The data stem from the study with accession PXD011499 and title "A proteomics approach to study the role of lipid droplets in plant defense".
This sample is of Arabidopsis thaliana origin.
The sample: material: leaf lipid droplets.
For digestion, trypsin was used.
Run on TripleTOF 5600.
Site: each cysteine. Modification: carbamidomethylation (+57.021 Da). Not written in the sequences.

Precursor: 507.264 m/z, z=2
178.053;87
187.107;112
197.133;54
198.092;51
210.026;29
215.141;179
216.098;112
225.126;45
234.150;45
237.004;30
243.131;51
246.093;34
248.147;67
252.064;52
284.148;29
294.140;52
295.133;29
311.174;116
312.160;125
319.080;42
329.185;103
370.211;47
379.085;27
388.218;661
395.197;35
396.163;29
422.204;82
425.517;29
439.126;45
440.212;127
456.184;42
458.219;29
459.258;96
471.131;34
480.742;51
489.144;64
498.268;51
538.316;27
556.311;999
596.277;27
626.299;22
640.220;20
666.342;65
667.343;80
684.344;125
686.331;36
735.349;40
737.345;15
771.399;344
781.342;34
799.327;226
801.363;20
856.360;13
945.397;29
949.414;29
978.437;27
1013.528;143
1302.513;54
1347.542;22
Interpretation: ELSQPAPGSK (0.90)
Formula: C43H72N12O16
Monoisotopic mass: 1012.5189 Da
Share of listed intensity explained: 58%
Backbone bonds with an ion: 4 of 9
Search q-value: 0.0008
Stretches of unproven order: E1-L2, S3-Q4, P7-K10
Ion assignments:
388.218: y4
459.258: y5
556.311: y6
771.399: y8
243.131: b2
458.219: b4
370.211: y4-H2O
667.343: y7-NH3
225.126: b2-H2O
312.160: b3-H2O
440.212: b4-H2O
215.141: a2
498.268: precursor-H2O++
1013.528: precursor
216.098: int. SQ